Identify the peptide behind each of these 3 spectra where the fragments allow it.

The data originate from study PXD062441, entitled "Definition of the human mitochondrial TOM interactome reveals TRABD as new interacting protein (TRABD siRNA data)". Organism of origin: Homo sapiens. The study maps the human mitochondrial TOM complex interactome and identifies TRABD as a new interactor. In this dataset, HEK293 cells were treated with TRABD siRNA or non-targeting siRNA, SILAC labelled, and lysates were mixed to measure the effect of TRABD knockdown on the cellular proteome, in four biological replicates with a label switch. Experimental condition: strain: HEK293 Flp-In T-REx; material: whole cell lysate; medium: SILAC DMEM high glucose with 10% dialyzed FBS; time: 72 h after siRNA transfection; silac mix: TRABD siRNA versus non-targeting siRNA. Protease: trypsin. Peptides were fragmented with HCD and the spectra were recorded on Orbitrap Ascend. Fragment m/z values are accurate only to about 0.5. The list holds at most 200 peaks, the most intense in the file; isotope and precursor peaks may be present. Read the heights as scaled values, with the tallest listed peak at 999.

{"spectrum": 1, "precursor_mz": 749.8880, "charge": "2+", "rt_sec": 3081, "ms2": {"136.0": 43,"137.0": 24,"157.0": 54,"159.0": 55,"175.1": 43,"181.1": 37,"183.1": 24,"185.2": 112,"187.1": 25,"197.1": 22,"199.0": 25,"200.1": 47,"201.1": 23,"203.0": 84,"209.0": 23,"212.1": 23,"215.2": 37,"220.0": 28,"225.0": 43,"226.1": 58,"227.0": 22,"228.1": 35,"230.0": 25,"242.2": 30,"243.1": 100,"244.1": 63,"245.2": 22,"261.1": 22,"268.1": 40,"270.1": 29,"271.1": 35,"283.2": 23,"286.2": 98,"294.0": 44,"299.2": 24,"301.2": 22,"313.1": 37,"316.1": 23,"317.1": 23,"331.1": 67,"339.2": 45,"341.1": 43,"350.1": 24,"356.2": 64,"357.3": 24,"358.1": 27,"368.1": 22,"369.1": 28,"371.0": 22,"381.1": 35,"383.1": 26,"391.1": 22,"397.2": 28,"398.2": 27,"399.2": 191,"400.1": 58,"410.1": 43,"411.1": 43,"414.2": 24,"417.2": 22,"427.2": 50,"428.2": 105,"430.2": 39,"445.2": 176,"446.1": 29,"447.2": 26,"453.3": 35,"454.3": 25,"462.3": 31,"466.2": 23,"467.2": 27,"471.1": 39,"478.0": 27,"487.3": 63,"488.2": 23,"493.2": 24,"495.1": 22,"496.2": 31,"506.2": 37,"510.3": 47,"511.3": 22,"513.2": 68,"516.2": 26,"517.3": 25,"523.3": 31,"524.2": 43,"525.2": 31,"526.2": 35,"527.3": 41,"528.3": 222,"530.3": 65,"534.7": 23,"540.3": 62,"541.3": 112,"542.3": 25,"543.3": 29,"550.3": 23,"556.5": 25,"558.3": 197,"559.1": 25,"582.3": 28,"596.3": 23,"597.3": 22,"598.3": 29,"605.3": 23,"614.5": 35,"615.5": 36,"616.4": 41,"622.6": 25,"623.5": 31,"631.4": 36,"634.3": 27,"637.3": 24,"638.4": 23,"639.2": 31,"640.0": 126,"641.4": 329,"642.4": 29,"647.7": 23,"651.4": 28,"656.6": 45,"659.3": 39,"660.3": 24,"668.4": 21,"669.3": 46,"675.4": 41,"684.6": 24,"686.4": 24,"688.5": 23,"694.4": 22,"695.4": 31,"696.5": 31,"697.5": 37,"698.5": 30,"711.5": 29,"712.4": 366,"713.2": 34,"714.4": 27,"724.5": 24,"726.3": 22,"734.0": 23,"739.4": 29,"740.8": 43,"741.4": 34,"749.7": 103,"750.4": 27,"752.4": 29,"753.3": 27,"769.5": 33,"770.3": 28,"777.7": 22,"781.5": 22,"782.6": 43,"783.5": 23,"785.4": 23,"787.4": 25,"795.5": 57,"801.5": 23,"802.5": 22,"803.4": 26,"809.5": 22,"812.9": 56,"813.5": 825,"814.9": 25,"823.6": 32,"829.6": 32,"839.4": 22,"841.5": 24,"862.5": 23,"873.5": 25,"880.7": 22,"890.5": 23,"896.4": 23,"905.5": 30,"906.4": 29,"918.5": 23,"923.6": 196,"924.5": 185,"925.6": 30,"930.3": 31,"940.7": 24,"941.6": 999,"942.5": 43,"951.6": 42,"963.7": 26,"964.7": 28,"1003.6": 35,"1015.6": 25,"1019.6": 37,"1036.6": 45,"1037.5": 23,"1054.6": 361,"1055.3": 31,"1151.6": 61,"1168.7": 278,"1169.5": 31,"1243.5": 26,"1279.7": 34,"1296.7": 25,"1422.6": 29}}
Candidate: SVGSVGDSPREPRR
How sure: confident, 99%
Molecular formula: C60H103N23O22
Intensity explained: 5%
Neutral mass: 1497.761 Da
Residues whose order the peaks leave open: S1-V2, G3-V5, D7-E11, P12-R13
Fragment assignments:
ion	m/z
y1	175.1
b2	187.1
y3	428.2
b5	430.2
b6	487.3
b6 isotope	488.2
y10 or b12	1168.7

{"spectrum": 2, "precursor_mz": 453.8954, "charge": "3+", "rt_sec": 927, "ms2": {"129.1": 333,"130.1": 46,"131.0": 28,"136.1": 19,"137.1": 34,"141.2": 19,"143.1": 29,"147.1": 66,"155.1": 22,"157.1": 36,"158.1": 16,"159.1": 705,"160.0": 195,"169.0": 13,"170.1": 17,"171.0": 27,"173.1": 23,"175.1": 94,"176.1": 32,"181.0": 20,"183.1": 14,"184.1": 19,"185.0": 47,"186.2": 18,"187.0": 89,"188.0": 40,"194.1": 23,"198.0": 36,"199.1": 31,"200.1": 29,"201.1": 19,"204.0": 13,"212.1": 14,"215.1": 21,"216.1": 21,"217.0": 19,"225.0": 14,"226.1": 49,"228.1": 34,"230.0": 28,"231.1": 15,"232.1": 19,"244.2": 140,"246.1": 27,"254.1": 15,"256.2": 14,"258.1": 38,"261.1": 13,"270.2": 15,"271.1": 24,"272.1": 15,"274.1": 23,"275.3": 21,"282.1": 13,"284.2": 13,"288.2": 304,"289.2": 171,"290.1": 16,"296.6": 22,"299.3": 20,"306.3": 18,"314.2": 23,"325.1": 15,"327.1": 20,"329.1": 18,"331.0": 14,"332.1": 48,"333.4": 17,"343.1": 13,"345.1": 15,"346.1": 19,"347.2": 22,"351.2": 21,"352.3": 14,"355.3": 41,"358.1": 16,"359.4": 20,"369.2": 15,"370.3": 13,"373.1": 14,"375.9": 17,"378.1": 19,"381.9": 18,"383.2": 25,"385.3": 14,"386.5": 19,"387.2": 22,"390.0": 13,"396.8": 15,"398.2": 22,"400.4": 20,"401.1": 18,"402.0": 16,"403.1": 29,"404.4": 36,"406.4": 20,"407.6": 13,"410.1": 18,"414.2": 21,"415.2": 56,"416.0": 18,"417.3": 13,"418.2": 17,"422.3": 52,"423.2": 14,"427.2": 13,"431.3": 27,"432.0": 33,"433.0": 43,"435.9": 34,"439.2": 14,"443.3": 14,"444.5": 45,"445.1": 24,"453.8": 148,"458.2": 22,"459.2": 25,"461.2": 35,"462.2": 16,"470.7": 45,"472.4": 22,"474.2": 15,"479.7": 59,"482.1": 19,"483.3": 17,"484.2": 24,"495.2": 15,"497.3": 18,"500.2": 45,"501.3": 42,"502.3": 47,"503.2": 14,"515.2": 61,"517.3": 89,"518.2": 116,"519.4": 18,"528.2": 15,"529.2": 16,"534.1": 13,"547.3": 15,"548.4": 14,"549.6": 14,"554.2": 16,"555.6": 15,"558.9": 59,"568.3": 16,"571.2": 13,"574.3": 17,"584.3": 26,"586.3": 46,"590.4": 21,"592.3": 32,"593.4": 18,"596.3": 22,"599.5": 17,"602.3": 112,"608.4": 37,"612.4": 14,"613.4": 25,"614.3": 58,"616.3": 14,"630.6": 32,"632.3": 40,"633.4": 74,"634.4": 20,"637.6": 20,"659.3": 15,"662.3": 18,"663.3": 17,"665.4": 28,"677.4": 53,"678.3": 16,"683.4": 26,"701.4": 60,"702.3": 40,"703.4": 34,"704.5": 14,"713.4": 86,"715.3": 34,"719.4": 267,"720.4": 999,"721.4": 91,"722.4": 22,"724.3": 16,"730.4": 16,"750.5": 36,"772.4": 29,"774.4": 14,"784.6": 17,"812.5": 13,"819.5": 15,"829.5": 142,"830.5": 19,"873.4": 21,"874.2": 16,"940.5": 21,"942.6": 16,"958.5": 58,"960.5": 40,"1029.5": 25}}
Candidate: EGAEEGEKAKSPK
How sure: confident, 99%
Molecular formula: C56H94N16O23
Intensity explained: 17%
Neutral mass: 1358.664 Da
Residues whose order the peaks leave open: E1-G2, E5-A9
Fragment assignments:
ion	m/z
y1-H2O	129.1
y1	147.1
a2	159.1
b2	187.0
y2	244.2
b3	258.1
b4	387.2
y4	459.2
b10	1029.5

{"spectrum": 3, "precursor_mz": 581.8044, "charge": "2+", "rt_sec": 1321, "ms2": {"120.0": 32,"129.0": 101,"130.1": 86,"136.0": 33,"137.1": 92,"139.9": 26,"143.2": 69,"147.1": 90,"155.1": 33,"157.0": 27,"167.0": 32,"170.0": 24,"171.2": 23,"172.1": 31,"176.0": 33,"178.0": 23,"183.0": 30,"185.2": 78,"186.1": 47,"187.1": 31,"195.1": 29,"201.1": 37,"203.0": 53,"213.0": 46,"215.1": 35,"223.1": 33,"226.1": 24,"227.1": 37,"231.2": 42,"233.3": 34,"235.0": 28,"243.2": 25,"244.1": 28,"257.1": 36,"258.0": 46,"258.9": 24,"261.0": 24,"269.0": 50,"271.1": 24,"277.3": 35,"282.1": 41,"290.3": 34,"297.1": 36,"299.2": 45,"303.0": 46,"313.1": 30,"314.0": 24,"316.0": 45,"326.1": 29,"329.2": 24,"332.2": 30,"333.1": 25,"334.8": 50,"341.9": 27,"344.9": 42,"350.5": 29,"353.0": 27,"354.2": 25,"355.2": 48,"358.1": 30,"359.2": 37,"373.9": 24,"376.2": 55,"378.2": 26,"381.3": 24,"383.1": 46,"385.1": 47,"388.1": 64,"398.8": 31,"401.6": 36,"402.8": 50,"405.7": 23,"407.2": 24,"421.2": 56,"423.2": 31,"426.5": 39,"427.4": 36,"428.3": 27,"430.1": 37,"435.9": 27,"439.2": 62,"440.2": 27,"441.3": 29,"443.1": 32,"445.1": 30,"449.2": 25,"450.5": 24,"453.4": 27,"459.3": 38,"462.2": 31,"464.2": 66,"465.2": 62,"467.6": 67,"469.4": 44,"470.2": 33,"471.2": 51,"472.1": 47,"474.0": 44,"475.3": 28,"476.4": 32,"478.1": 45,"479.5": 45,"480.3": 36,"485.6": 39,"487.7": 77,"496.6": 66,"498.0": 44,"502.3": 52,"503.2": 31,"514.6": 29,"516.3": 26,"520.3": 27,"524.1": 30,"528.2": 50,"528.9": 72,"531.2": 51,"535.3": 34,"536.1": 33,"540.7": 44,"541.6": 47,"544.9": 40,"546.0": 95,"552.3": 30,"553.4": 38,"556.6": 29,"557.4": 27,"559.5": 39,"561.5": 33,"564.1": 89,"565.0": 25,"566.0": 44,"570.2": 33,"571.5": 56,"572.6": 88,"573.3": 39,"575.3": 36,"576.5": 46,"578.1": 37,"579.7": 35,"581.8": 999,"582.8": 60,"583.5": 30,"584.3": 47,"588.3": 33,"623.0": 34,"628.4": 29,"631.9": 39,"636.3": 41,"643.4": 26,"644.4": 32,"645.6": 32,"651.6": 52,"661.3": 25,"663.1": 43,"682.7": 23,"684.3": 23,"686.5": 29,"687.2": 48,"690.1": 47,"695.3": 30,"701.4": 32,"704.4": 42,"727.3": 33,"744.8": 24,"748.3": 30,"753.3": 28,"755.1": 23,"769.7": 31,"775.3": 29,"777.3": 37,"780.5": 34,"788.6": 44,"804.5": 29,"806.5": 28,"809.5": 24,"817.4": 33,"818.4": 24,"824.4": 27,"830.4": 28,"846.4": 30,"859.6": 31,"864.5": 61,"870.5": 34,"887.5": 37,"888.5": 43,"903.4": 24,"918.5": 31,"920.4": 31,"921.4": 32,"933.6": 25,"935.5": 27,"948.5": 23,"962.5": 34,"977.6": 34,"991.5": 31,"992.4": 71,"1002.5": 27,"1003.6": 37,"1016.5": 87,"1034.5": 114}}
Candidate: no reliable match
Neutral mass: 1161.594 Da